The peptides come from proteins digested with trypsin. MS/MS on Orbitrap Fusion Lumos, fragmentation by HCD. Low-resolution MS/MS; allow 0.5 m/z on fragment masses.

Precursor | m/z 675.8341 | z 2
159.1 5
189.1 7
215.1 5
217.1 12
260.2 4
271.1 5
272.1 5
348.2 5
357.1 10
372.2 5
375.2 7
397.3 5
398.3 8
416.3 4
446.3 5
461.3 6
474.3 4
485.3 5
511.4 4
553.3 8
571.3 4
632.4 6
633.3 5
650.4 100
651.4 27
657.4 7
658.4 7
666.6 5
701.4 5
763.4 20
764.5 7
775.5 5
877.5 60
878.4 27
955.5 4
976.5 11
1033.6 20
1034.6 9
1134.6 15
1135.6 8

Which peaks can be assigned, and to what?
189.1 a2, 215.1 y2-NH3, 217.1 b2, 271.1 y3-H2O, 272.1 y3-NH3, 357.1 b4-H2O, 372.2 y4-H2O, 375.2 b4, 446.3 a5, 474.3 b5, 553.3 y5, 571.3 b6-NH3, 650.4 y6, 651.4 y6 13C, 701.4 b7, 763.4 y7, 764.5 y7 13C, 877.5 y8, 878.4 y8 13C, 976.5 y9, 1033.6 y10, 1034.6 y10 13C, 1134.6 y11, 1135.6 y11 13C

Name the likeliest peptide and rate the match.
SETGVNLPYTGGR
Estimated probability: 99%